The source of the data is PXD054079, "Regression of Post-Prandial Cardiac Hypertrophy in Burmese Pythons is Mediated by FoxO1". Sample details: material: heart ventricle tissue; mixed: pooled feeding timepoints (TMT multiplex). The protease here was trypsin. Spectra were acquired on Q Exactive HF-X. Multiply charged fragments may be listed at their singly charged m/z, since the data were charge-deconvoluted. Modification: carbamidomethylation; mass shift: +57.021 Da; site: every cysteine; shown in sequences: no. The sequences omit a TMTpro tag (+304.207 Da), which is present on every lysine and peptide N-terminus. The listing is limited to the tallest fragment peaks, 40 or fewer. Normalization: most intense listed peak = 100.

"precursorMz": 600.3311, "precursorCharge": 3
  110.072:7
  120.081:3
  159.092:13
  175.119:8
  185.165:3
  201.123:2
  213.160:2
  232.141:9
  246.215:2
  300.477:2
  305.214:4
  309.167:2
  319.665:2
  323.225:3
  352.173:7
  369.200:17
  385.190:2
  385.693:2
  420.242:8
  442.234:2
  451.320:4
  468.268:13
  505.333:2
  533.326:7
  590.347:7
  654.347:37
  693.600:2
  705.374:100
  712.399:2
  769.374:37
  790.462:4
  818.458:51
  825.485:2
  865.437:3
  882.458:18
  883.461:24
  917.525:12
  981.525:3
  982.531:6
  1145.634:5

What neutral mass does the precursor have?
The calculation (m/z − 1.00728) × 3 returns 1797.971 Da.

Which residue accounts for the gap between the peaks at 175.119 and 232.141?
The gap is 57.022, which matches glycine (G), residue mass 57.021.

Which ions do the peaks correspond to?
imm. H at 110.07; imm. W at 159.09; y1 at 175.12; internal LV-CO at 185.17; internal LV at 213.16; y2 at 232.14; cleaved tag at 305.21; y3-NH3 at 352.17; y3 at 369.20; y6²⁺ at 385.19; b1 at 420.24; y4 at 468.27; a2 at 505.33; b2 at 533.33; b3 at 590.35; y5 at 654.35; b4 at 705.37; y6 at 769.37; a5 at 790.46; b5 at 818.46; y7-NH3 at 865.44; y7 at 882.46; b6 at 917.53; y8 at 981.53; b8 at 1145.63

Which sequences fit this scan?
DLGDLVLDWVHGR
ID confidence: 99%

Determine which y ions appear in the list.
y1, y2, y3, y4, y5, y6, y7 and y8.